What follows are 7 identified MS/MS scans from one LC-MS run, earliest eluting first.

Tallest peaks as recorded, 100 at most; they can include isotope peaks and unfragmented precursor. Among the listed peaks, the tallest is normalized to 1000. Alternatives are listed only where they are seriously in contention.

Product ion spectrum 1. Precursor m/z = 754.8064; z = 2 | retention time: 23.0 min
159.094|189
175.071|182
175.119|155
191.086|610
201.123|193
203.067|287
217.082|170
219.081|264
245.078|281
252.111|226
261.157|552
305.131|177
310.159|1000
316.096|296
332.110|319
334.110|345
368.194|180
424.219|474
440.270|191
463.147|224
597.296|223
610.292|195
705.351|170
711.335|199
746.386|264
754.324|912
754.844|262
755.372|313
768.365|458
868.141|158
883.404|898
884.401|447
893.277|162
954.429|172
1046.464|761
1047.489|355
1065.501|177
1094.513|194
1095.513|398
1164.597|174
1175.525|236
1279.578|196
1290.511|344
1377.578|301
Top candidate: MSDEYN[Deamidated]GTWYNK (almost certain)
Mods: deamidation on N6 | Calculated mass: 1507.5926 Da
Ions assigned:
- y7, 883.404
- y8, 1046.464
- a2, 191.086
- y2, 261.157
- y3, 424.219
- y6, 768.365
- y7 iso1, 884.401
- b3, 334.110
- y10, 1290.511
- int. SDE, 332.110
- y11, 1377.578
- b3-H2O, 316.096
- int. SD, 203.067
- int. DE, 245.078
- b2, 219.081
- y9, 1175.525
- b4, 463.147
- y5, 711.335
- y4, 610.292
- W immonium, 159.094
- int. SD-CO, 175.071
- int. DE-CO, 217.082

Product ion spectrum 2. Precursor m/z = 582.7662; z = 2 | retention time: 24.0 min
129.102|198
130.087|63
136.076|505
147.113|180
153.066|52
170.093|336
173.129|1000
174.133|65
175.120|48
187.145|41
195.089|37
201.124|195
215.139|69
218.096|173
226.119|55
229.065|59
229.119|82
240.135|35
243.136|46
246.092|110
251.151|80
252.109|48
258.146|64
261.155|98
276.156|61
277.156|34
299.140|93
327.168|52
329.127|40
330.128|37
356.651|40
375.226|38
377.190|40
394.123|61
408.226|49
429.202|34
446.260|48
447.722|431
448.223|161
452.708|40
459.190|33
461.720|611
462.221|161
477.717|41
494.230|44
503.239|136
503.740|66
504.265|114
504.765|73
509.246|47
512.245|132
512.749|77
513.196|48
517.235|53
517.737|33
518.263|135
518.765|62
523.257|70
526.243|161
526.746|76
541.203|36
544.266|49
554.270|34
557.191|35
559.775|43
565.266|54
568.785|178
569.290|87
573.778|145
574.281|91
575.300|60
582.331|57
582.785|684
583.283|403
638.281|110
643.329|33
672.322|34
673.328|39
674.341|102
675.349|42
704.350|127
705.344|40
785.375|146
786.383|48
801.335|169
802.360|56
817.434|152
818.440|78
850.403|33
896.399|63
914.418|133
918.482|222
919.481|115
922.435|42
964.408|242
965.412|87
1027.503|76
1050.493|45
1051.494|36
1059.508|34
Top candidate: SIYYDDFNK (almost certain)
Mods: none | Calculated mass: 1163.5135 Da
Ions assigned:
- a2, 173.129
- Y immonium, 136.076
- y7, 964.408
- y1-H2O, 129.102
- b2, 201.124
- y1, 147.113
- y6, 801.335
- y5, 638.281
- y2, 261.155
- y7 iso1, 965.412
- y4, 523.257
- a2 iso1, 174.133
- y1-NH3, 130.087
- int. YDD, 394.123
- y3, 408.226
- b4-H2O, 509.246
- int. YYDD, 557.191

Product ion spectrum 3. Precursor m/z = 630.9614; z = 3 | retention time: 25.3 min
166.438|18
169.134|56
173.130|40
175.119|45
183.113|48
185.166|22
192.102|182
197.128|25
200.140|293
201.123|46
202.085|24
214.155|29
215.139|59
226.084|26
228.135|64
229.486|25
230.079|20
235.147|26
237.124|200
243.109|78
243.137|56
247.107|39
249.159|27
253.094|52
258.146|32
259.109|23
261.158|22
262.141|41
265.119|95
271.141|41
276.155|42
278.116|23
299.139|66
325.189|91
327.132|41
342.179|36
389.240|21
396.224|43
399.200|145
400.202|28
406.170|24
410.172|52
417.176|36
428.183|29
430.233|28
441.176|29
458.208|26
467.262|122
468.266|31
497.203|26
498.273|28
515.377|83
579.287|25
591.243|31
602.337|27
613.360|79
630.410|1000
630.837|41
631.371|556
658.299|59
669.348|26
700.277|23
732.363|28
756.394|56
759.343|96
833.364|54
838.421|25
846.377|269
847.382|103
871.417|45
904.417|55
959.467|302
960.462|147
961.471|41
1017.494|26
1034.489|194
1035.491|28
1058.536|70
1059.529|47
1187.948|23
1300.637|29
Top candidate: YTYYNQVLSTC[Carbamidomethyl]VHDK (almost certain)
Mods: carbamidomethylation on C11 | Calculated mass: 1889.8618 Da
Ions assigned:
- y8, 959.467
- y7, 846.377
- a2, 237.124
- y8 iso1, 960.462
- y3, 399.200
- y7 iso1, 847.382
- y6, 759.343
- b2, 265.119
- y9, 1058.536
- y5, 658.299
- b3-H2O, 410.172
- y2, 262.141
- y8 iso2, 961.471
- b2-H2O, 247.107
- int. NQV, 342.179
- b4, 591.243
- y11, 1300.637
- int. YYN, 441.176
- b3, 428.183
- y3 iso1, 400.202
- y12^2, 732.363
- y4, 498.273

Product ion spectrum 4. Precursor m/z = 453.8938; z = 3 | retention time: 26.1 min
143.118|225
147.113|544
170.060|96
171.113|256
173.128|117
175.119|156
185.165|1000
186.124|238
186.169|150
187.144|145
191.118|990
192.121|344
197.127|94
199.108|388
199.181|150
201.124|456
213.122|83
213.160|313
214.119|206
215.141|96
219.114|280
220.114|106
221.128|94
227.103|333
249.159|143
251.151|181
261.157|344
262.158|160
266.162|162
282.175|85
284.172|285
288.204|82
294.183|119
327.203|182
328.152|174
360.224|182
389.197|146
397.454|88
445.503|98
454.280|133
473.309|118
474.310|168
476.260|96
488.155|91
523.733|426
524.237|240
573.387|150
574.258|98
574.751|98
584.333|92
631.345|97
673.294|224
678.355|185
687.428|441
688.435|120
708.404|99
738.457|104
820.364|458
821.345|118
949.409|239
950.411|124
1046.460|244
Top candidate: VITPEFMEEHK (almost certain)
Mods: none | Calculated mass: 1358.6540 Da
Ions assigned:
- a2, 185.165
- y1, 147.113
- y6, 820.364
- y8^2, 523.733
- b2, 213.160
- y2, 284.172
- y8, 1046.460
- y8^2 iso1, 524.237
- y7, 949.409
- y5, 673.294
- int. TPE, 328.152
- y2-H2O, 266.162
- a2 iso1, 186.169
- y7 iso1, 950.411
- y9^2, 574.258

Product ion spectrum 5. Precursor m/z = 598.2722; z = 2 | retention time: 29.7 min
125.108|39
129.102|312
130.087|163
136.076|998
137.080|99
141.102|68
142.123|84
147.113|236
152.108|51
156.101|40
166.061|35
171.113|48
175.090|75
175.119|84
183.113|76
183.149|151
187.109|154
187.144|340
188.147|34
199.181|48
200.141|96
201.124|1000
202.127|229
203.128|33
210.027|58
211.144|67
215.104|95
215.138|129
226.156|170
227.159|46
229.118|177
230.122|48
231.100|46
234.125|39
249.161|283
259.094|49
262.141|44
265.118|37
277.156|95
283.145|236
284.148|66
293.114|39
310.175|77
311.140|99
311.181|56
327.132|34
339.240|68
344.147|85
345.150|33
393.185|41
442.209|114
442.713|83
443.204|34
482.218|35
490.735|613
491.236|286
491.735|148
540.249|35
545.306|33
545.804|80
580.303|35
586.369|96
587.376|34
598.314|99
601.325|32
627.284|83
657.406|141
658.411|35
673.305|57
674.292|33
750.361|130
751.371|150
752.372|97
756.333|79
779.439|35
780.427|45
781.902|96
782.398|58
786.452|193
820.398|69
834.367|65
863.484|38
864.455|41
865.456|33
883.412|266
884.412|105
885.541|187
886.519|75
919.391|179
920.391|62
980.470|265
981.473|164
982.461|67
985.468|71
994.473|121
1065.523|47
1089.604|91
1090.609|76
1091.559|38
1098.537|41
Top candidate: YLYESFMDK (almost certain)
Mods: none | Calculated mass: 1194.5267 Da
Ions assigned:
- Y immonium, 136.076
- y1-H2O, 129.102
- a2, 249.161
- y1, 147.113
- y7, 919.391
- y1-NH3, 130.087
- Y immonium iso1, 137.080
- b2, 277.156
- y5, 627.284
- y6, 756.333
- y7 iso1, 920.391
- y2, 262.141
- y3, 393.185
- y4, 540.249

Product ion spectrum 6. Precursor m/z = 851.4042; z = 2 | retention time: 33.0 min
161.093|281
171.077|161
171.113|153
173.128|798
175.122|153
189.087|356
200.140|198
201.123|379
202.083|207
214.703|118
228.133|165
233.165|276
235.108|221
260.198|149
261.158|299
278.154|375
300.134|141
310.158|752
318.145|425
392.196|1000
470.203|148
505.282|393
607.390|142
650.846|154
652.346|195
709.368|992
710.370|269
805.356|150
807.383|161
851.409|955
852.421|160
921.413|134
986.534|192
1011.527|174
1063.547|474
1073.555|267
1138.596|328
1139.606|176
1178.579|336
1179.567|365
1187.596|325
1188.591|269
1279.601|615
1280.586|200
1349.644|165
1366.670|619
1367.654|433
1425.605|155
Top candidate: TSFSTDK[Biotin]GFINMK (highly likely)
Mods: biotinylation on K7 | Calculated mass: 1700.7902 Da
Ions assigned:
- y3, 392.196
- y6, 709.368
- parent^2, 851.409
- y10, 1366.670
- y9, 1279.601
- y7, 1063.547
- b3-H2O, 318.145
- y4, 505.282
- y2, 278.154
- b2, 189.087
- y8, 1178.579
- a2, 161.093
- y6 iso1, 710.370
- int. SF, 235.108
- int. IN-CO, 200.140
- y5, 652.346
- y10-NH3, 1349.644
- int. IN, 228.133
- b2-H2O, 171.077

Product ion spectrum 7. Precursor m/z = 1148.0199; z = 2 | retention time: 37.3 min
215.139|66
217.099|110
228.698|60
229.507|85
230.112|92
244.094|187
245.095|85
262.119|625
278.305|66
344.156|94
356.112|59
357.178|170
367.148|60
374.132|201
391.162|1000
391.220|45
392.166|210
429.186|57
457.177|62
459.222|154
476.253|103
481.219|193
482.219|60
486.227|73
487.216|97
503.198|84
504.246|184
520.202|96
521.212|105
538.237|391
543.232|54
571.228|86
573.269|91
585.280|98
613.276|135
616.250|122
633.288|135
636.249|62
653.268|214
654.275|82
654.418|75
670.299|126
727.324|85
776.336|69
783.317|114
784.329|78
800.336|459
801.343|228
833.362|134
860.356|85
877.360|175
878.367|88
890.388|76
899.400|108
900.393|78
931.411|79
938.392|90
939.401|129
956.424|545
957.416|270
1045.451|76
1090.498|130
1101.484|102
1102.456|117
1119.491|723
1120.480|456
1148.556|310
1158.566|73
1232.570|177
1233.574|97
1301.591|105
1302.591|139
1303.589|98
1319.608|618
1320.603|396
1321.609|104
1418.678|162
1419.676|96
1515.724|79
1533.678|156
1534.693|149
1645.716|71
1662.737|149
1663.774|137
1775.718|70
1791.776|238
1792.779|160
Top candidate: FNEIEEDVSIYGVFDGHGGPN (almost certain)
Mods: none | Calculated mass: 2294.0128 Da
Ions assigned:
- b3, 391.162
- y11, 1119.491
- b2, 262.119
- y13, 1319.608
- y10, 956.424
- y8, 800.336
- y13 iso1, 1320.603
- y6, 538.237
- y17, 1791.776
- y8 iso1, 801.343
- y7, 653.268
- b3 iso1, 392.166
- b3-NH3, 374.132
- y5, 481.219
- int. NE, 244.094
- b4, 504.246
- y12, 1232.570
- b7, 877.360
- int. NEI, 357.178
- y14, 1418.678
- y17 iso1, 1792.779
- y15, 1533.678
- y15 iso1, 1534.693
- y16, 1662.737
- y13-NH3, 1302.591
- b5, 633.288
- y10-NH3, 939.401
- y11-NH3, 1102.456
- y8-NH3, 783.317
- y9, 899.400
- y6-NH3, 521.212
- y13-H2O, 1301.591
- y13 iso2, 1321.609
- a4, 476.253
- y11-H2O, 1101.484
- y13-NH3 iso1, 1303.589
- y12 iso1, 1233.574
- b4-NH3, 487.216
- y14 iso1, 1419.676
- y4, 344.156
- y2, 230.112
- b7 iso1, 878.367
- y7 iso1, 654.275
- b9-H2O, 1045.451
- b4-H2O, 486.227
- y16-NH3, 1645.716
- y5 iso1, 482.219

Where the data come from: The proteins were cleaved with trypsin. Which fragmentation method? HCD.